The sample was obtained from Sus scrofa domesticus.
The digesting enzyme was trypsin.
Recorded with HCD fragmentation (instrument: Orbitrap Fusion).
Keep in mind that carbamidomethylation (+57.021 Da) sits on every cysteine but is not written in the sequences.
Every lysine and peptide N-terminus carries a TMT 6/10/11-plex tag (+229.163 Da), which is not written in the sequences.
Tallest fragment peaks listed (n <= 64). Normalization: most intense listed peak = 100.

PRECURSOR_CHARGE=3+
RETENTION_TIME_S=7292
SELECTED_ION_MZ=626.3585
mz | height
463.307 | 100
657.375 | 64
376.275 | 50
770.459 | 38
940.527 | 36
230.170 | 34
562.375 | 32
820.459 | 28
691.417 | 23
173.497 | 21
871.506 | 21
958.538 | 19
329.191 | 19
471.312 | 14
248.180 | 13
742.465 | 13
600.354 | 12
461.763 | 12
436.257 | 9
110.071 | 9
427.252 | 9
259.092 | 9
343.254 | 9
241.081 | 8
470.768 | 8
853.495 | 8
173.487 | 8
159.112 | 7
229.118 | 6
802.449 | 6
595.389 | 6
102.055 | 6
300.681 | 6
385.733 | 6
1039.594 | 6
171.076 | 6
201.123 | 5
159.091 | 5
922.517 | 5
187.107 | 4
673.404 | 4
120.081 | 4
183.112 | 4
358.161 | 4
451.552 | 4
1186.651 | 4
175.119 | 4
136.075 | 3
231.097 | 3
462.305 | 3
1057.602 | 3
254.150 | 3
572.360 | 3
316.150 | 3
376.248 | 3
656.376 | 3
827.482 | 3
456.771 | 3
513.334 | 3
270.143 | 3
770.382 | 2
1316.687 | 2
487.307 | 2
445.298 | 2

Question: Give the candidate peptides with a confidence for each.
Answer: LQEGLTSVEEVSK
Confidence: 99%
Not ruled out: none

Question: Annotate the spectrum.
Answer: 102.055 Imm-E, 159.112 internal SV-CO, 187.107 internal SV, 201.123 internal VE-CO, 229.118 internal VE, 230.170 cleaved tag, 231.097 internal EE-CO, 241.081 internal EE-H2O, 259.092 internal EE, 316.150 internal SVE, 343.254 b1, 358.161 internal VEE, 376.275 y1, 445.298 y2-H2O, 463.307 y2, 471.312 b2, 562.375 y3, 572.360 a3, 600.354 b3, 657.375 b4, 673.404 y4-H2O, 691.417 y4, 742.465 a5, 770.459 b5, 802.449 y5-H2O, 820.459 y5, 853.495 b6-H2O, 871.506 b6, 940.527 b7-H2O, 958.538 b7, 1039.594 b8-H2O, 1057.602 b8, 1186.651 b9

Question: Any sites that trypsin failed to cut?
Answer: Count: 0.